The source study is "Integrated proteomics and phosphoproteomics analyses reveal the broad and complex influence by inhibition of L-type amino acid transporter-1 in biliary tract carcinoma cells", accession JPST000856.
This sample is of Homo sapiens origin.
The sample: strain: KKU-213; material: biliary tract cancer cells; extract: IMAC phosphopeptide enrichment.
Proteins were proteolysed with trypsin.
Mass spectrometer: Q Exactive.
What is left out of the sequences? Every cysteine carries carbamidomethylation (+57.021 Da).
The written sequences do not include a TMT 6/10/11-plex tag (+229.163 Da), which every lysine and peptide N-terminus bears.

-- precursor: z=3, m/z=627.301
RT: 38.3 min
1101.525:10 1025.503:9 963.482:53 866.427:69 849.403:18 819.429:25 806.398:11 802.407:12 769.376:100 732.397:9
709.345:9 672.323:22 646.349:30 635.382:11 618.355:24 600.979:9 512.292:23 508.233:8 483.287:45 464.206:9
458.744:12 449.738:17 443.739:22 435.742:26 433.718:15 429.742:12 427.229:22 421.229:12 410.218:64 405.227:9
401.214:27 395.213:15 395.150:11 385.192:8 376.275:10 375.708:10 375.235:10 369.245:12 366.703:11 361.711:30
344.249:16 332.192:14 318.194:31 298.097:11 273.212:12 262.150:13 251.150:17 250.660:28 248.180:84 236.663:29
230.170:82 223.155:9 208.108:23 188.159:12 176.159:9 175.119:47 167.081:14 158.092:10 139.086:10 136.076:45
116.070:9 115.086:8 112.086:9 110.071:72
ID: RNYSS(+79.97)PPPCHLSR (prob. 80%) or RNYS(+79.97)SPPPCHLSR (prob. 15%)
These differ only in where the modification sits.
From protein: Transcriptional repressor NF-X1 (NFX1, Q12986) | Organism: Homo sapiens | Measured neutral mass: 1878.881 Da
Ion assignments (best match):
- y6, 769.376
- cleaved tag, 230.170
- immonium H, 110.071
- y7, 866.427
- b5-H3PO4 2+, 410.218
- y8, 963.482
- y1, 175.119
- immonium Y, 136.076
- b2-NH3, 483.287
- b3-NH3, 646.349
- b2 2+, 250.660
- b5-H3PO4, 819.429
- y4, 512.292
- y5, 672.323
- y7-NH3, 849.403
- HL internal, 251.150
- y7 2+, 433.718
- b3 2+, 332.192
- y2, 262.150
- b6-H3PO4 2+, 458.744
- b4-H2O 2+, 366.703
- PCH internal, 395.150
- a3, 635.382
- CH internal, 298.097
- b4 2+, 375.708
- y1-NH3, 158.092
- y3, 375.235
- HL-CO internal, 223.155
- immonium R-NH3, 112.086
- b4-H2O, 732.397
- PCHL internal, 508.233
- y6 2+, 385.192